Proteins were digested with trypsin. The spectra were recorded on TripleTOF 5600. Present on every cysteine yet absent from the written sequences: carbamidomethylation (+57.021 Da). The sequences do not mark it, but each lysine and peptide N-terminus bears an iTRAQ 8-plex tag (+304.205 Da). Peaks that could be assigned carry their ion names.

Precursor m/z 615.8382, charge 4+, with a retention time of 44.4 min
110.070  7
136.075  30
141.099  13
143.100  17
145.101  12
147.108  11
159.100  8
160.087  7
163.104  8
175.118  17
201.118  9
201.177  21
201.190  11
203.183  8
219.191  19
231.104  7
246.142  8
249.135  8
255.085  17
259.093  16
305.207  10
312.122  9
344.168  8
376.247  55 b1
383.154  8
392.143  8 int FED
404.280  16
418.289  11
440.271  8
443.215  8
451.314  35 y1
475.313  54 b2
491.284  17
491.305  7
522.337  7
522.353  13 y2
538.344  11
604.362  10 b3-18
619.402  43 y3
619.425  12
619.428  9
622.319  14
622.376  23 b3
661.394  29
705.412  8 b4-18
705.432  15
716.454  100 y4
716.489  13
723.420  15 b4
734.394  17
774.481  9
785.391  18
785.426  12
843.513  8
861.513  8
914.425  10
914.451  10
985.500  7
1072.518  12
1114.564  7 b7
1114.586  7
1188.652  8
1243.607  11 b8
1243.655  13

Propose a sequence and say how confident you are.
{"AVFTFEDEITSTVPPAK": "confident, 99%"}

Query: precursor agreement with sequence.
Calculated m/z: 615.8425; error: -7.0 ppm.

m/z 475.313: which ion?
m/z 475.313 = b2; the first 2 residues (AV), charge 1+.